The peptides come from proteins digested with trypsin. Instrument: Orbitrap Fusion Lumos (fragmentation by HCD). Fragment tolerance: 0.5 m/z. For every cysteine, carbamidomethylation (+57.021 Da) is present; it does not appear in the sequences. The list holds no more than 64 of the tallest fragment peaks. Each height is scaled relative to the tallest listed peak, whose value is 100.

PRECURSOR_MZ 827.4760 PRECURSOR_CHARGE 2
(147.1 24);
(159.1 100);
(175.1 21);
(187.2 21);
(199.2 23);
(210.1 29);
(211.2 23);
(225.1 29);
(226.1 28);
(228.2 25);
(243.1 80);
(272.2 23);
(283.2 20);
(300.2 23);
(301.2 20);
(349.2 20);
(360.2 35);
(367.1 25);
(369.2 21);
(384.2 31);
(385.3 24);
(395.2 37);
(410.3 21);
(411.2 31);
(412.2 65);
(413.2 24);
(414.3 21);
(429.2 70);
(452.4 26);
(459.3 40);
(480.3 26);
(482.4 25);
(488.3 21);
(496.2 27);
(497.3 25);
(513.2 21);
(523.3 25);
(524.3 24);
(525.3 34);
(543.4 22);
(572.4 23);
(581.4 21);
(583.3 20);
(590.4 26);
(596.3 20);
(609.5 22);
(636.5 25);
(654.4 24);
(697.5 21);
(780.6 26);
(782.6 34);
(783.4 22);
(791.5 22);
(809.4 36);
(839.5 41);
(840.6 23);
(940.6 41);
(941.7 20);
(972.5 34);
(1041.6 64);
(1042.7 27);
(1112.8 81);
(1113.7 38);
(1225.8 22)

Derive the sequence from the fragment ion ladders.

The neutral mass calculated from the precursor m/z 827.4760 and charge 2+ is 1652.937 Da.

The y series is read from the C-terminus and starts from water plus a proton (19.018):
y1 147.1: +128.1 = K/Q
y 360.2: +213.1 = a gap (could be G + R, or N + V, in either order)
y 459.3: +99.1 = V
y 572.4: +113.1 = L/I
y 782.6: +210.2 = a gap (could be L/I + P, in either order)
y 839.5: +56.9 = G
y 940.6: +101.1 = T
y 1041.6: +101.0 = T
y 1112.8: +71.2 = A
y 1225.8: +113.0 = L/I
Interval from the last y ion to the full peptide (MH+): 428.1 = an open gap

Beginning at a proton (1.007), read the b ions from the N-terminus:
b2 243.1: +242.1 = a gap (could be E + L/I, or K/Q + N, in either order)
b3 429.2: +186.1 = W

The steps fix <242.1>WLATTG<210.2>LV<213.1>(K/Q), where a mass stands for residues that they leave open. L = Leu or Ile.

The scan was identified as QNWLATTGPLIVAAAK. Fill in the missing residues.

QN accounts for the 242.1 gap (calc. 242.102).
PL accounts for the 210.2 gap (calc. 210.137).
AAA accounts for the 213.1 gap (calc. 213.111).
Its calculated mass is 1652.925 Da, and the precursor gives 1652.937.

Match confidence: 99%
Peak annotations:
  147.1 y1
  159.1 Imm-W
  225.1 b2-H2O
  243.1 b2
  272.2 y3-NH3
  360.2 y4
  411.2 b3-H2O
  412.2 b3-NH3
  413.2 b3-NH3 isotope
  429.2 b3
  459.3 y5
  525.3 b4-NH3
  572.4 y6
  596.3 b5-NH3
  697.5 b6-NH3 or y14-H2O 2+
  782.6 y8
  783.4 y8 isotope
  839.5 y9
  840.6 y9 isotope
  940.6 y10
  941.7 y10 isotope
  1041.6 y11
  1042.7 y11 isotope
  1112.8 y12
  1113.7 y12 isotope
  1225.8 y13